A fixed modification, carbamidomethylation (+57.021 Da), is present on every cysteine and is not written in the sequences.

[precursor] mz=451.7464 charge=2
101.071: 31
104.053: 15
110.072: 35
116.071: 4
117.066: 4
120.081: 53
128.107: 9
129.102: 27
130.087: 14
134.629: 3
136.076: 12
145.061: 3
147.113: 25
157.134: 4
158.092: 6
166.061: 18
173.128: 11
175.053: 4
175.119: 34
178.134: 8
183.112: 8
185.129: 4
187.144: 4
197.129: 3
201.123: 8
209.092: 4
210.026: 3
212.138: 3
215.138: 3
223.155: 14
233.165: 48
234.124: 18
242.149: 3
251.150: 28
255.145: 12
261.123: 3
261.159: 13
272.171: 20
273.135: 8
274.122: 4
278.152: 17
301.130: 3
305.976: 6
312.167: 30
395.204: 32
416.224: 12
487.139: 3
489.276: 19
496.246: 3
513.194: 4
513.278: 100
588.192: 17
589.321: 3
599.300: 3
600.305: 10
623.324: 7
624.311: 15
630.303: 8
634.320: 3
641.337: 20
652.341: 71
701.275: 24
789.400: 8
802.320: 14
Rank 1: LHYSNIR (0.60)
Neutral mass: 901.478 Da
What each peak is: imm(H) = 110.072, imm(Y) = 136.076, y1-NH3 = 158.092, y1 = 175.119, a2 = 223.155, b2 = 251.150, y6^2 = 395.204, y4 = 489.276, y5 = 652.341, y6 = 789.400

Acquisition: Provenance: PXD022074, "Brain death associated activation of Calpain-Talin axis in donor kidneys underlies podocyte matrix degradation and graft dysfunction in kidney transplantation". Species of origin: Homo sapiens. The enzyme used for digestion was trypsin. For these measurements the instrument was Q Exactive HF.